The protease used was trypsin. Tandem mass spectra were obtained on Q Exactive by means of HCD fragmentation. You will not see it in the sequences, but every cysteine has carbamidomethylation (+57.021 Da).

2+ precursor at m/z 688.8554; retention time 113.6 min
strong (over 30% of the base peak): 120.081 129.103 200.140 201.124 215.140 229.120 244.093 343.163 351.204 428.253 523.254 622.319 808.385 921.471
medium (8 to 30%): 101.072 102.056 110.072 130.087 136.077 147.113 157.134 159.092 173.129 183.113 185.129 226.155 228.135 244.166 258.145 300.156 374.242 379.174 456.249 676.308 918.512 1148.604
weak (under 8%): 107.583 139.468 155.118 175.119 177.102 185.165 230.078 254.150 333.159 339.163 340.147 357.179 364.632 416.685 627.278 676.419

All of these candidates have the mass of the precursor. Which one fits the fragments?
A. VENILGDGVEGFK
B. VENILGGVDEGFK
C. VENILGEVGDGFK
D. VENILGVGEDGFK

C

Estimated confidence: 99%
Interpreted peaks:
147.113 → y1
351.204 → y3
523.254 → y5
622.319 → y6
808.385 → y8
921.471 → y9
1148.604 → y11
229.120 → b2
343.163 → b3
456.249 → b4
129.103 → y1-H2O
130.087 → y1-NH3
201.124 → a2
428.253 → a4
200.140 → internal NI-CO
228.135 → internal NI
230.078 → internal GDG
244.093 → internal EN
300.156 → internal LGE
357.179 → internal ENI
102.056 → imm. E
120.081 → imm. F